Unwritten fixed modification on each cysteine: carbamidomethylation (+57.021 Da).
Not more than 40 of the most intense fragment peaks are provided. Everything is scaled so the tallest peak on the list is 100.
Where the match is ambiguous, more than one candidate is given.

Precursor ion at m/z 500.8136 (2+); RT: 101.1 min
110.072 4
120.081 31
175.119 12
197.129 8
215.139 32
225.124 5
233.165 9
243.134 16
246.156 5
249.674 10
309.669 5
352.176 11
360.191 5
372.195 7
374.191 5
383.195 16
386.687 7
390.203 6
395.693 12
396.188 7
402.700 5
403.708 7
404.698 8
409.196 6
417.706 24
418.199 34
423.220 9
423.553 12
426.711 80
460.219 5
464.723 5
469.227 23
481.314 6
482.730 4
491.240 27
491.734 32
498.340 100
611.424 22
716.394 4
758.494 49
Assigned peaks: y1 175.12, y4 498.34, y4 2+ 249.67, y5 611.42, y6 758.49, b2 243.13, b3 390.20, y4-NH3 481.31, b2-H2O 225.12, b3-H2O 372.20, a2 215.14, imm F 120.08
Top hit: ELFLPLLR (almost certain, 98%)
Mods: none
Molecular formula: C49H81N11O11
Calculated monoisotopic mass: 999.6117 Da
Precursor mass error: +0.9 ppm
Share of listed intensity explained: 44%
Residues whose order the peaks leave open: E1-L2, P5-L7

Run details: The sample comes from Moorella thermoacetica ATCC 39073. The sample: strain: ATCC 39073. enzyme=trypsin. Spectra were acquired by HCD fragmentation; the instrument was Orbitrap Fusion Lumos.